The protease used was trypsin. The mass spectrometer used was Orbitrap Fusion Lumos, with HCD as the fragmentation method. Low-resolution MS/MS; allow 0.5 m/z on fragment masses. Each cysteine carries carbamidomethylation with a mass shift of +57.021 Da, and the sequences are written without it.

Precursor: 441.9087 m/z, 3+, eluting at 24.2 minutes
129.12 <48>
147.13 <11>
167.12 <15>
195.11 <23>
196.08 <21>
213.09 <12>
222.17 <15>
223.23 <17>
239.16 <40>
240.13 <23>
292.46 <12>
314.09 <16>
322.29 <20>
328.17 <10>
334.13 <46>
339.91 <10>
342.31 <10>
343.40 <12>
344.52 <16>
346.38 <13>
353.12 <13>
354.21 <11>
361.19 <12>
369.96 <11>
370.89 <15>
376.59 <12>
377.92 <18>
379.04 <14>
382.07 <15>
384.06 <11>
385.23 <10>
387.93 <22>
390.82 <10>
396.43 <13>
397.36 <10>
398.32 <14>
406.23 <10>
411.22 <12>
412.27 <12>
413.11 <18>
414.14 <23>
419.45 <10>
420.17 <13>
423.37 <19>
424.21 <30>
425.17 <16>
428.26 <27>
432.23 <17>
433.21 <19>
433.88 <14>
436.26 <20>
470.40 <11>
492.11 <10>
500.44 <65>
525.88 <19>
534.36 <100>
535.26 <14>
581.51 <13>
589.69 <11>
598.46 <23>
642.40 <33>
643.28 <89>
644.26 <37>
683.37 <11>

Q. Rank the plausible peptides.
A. KQLQKDFAAM[+15.9949]K (0.98)

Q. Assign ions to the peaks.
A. y1-H2O or b2 2+ at 129.12 | y1 at 147.13 | b2-H2O at 239.16 | y5 2+ at 292.46 | a3 at 342.31 | y4 at 436.26 | y9 2+ at 534.36 | y10 2+ at 598.46

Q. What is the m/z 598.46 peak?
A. m/z 598.46 represents y10 2+, namely the last 10 residues (QLQKDFAAMK), charge 2+.